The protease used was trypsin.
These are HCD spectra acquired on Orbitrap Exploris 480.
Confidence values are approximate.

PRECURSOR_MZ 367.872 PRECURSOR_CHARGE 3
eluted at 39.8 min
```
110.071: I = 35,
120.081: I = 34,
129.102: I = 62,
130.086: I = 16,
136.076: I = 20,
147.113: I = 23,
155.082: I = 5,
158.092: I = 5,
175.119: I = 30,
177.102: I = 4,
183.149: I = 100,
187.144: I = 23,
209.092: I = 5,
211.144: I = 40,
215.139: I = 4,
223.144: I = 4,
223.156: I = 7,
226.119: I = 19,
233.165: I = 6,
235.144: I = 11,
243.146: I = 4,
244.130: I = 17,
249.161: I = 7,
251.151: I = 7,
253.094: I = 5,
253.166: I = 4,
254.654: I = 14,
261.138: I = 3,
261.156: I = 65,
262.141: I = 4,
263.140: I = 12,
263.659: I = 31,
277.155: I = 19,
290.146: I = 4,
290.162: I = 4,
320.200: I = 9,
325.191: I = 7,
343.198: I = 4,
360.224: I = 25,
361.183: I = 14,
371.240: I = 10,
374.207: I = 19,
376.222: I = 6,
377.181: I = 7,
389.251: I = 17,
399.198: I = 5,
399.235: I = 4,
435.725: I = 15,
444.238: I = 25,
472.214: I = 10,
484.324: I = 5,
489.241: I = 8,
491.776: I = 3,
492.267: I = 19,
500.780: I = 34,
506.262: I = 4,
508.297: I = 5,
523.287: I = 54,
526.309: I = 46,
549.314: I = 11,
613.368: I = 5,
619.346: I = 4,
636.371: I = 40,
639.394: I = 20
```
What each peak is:
175.119: y(1) +R
290.146: y(2) +D
361.183: y(3) +A
489.241: y(4) +Q
444.238: y(7)^2+ +RLE
500.780: y(8)^2+ +L
215.139: b(2) +TL
371.240: b(3) +R
484.324: b(4) +L
613.368: b(5) +E
158.092: y(1)-NH3
472.214: y(4)-NH3
435.725: y(7)-NH3^2+
491.776: y(8)-H2O^2+
492.267: y(8)-NH3^2+
187.144: a(2)
Possible sequences:
1) TLRLEQADR (0.99)
PTMs: none
Molecular formula: C45H80N16O16
Theoretical neutral mass: 1100.5938 Da
Share of listed intensity explained: 20%
Backbone bonds with an ion: 8 of 8
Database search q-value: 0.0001
Residues whose order the peaks leave open: none